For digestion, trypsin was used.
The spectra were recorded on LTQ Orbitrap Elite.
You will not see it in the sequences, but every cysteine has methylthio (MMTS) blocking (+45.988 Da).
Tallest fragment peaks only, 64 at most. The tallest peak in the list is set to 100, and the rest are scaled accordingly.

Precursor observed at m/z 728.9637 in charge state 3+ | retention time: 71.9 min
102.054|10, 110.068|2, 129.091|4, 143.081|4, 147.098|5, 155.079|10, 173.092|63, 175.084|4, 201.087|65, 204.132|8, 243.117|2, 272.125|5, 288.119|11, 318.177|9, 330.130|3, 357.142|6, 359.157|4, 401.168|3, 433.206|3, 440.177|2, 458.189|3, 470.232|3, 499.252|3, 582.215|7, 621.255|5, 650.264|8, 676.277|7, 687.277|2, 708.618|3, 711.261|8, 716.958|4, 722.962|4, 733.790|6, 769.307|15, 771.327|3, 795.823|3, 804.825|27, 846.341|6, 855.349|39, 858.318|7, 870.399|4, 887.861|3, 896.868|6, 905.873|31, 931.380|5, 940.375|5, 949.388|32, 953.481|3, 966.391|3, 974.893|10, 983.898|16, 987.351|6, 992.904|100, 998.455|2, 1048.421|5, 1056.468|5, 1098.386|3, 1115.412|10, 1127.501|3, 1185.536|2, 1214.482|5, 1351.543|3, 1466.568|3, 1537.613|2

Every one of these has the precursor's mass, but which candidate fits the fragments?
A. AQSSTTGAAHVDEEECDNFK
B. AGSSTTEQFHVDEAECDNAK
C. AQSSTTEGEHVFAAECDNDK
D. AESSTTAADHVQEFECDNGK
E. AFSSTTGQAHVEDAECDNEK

D; AESSTTAADHVQEFECDNGK. Totals of matched b and y ions: 0 for A, 0 for B, 1 for C, 20 for D and 6 for E.

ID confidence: near certain
What each peak is:
102.054 imm(E)
143.081 internal-AA
173.092 a2
201.087 b2
204.132 y2
288.119 b3
318.177 y3
357.142 b4-H2O
359.157 internal-TAAD
433.206 y4
458.189 b5-H2O
676.277 y11^2
722.962 precursor-H2O^3
733.790 y12^2
769.307 y13^2
795.823 y14-H2O^2
804.825 y14^2
846.341 y15-H2O^2
855.349 y15^2
858.318 y7
896.868 y16-H2O^2
905.873 y16^2
940.375 y17-H2O^2
949.388 y17^2
983.898 y18-H2O^2
987.351 y8
992.904 y18^2
1048.421 y19-H2O^2
1098.386 y9-NH3
1115.412 y9
1214.482 y10
1351.543 y11
1466.568 y12
1537.613 y13